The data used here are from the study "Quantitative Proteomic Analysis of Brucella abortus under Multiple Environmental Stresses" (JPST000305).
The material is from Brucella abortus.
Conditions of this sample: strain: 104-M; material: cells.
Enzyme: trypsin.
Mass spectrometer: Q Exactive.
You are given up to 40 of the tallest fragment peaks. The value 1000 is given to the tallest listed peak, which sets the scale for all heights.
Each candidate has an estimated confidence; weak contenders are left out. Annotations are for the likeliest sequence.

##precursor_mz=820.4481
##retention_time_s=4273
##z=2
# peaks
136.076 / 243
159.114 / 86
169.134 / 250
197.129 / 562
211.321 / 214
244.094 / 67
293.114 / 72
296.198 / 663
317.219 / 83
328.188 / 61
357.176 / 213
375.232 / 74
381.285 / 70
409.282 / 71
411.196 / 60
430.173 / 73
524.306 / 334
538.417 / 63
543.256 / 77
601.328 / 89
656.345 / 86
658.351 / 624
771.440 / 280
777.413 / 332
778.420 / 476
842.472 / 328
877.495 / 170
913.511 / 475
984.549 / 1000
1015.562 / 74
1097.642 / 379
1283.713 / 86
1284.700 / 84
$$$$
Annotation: [(375.23, "y3"), (601.33, "y5"), (658.35, "y6"), (771.44, "y7"), (842.47, "y8"), (913.51, "y9"), (984.55, "y10"), (1097.64, "y11"), (1283.71, "y12"), (357.18, "b3"), (543.26, "b4"), (656.35, "b5"), (244.09, "int. DQ"), (430.17, "int. DQW")]
Suggested sequence: LDQWLAAALGPELSR
Reliability: 0.99
Modified residues: none | Cleavages seen: 9 of 14 | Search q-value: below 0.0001 | Source protein: Pseudouridine synthase (BruAb1_1639, Q57BM5) | Protein positions: 15-29 | Organism: Brucella abortus | Measured neutral mass: 1638.882 Da